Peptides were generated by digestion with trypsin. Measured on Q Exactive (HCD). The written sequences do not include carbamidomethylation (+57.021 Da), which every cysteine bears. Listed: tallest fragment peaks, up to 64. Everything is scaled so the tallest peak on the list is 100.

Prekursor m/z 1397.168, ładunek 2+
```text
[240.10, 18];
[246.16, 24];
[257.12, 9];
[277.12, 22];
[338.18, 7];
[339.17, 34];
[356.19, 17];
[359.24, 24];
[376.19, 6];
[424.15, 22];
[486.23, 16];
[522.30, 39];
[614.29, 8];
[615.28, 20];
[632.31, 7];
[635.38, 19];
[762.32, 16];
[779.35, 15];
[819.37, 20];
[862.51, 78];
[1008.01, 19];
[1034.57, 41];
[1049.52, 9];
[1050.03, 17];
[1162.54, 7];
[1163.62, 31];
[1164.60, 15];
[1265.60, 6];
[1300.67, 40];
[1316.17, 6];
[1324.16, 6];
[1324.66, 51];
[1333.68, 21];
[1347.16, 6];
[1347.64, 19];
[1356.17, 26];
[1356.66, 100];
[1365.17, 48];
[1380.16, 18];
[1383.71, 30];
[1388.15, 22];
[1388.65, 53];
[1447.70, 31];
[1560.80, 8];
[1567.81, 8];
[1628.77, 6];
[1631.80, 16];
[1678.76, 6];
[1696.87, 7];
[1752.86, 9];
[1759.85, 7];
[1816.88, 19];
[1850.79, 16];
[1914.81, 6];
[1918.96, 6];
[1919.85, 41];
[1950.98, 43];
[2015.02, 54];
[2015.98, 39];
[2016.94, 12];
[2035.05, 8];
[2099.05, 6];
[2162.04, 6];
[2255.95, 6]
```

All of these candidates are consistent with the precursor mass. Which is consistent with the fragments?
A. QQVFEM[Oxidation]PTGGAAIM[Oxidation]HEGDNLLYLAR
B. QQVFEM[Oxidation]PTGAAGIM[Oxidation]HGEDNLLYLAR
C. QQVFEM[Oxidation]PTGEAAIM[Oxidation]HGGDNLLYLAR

A, which is QQVFEM[Oxidation]PTGGAAIM[Oxidation]HEGDNLLYLAR.

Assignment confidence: confident
Fragment ions: b2-NH3 = 240.10 | y2 = 246.16 | b2 = 257.12 | internal-FE = 277.12 | b3-H2O = 338.18 | b3-NH3 = 339.17 | b3 = 356.19 | y3 = 359.24 | internal-VFE = 376.19 | internal-FEM[Oxidation] = 424.15 | b4-NH3 = 486.23 | y4 = 522.30 | b5-H2O = 614.29 | b5-NH3 = 615.28 | b5 = 632.31 | y5 = 635.38 | b6-NH3 = 762.32 | b6 = 779.35 | y7 = 862.51 | y19^2 = 1008.01 | y9 = 1034.57 | b11 = 1162.54 | y10 = 1163.62 | b23-H2O^2 = 1265.60 | y11 = 1300.67 | y24-H2O^2 = 1324.16 | p-CH4SO^2 = 1365.17 | y12-CH4SO = 1383.71 | p-H2O^2 = 1388.15 | p-NH3^2 = 1388.65 | y12 = 1447.70 | y13 = 1560.80 | y14 = 1631.80 | y16 = 1759.85 | y17 = 1816.88 | b18-NH3 = 1914.81 | y19 = 2015.02 | y20 = 2162.04